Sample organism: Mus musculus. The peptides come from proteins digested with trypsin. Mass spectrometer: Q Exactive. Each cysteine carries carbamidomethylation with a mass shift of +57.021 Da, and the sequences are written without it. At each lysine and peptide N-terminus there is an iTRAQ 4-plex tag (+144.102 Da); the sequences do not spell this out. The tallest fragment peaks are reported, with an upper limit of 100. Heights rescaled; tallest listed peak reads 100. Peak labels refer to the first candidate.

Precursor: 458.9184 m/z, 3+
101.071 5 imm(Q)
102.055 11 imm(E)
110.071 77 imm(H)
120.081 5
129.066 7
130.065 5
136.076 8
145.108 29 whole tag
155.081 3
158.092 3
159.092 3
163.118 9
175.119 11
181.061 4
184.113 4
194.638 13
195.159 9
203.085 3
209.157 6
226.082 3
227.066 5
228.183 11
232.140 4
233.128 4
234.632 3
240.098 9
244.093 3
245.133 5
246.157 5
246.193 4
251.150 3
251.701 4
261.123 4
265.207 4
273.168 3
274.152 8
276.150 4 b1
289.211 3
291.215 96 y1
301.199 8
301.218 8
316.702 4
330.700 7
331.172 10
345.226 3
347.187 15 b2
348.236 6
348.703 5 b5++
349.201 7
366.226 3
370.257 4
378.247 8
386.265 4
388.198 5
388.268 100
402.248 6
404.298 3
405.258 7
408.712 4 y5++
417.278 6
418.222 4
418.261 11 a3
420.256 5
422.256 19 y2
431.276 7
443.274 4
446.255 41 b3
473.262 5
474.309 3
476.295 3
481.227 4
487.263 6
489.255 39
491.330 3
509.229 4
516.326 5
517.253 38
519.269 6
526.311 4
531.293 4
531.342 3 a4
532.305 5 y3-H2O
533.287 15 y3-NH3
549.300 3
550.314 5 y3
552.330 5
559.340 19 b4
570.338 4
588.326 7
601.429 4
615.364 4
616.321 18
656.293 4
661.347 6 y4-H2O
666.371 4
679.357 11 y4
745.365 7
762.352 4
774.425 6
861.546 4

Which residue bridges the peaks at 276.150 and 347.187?
The difference is 71.037, which corresponds to alanine (A), residue mass 71.037.

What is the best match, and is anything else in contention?
MAVLHEQMK
Assignment confidence: near certain

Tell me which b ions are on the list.
b1, b2, b3, b4 and b5.

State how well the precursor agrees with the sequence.
The calculated m/z is 458.9207, so the error is -5.0 ppm.

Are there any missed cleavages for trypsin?
Missed sites: 0.

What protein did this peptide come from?
Nuclear autoantigenic sperm protein (Nasp, Q99MD9), residues 604 to 612.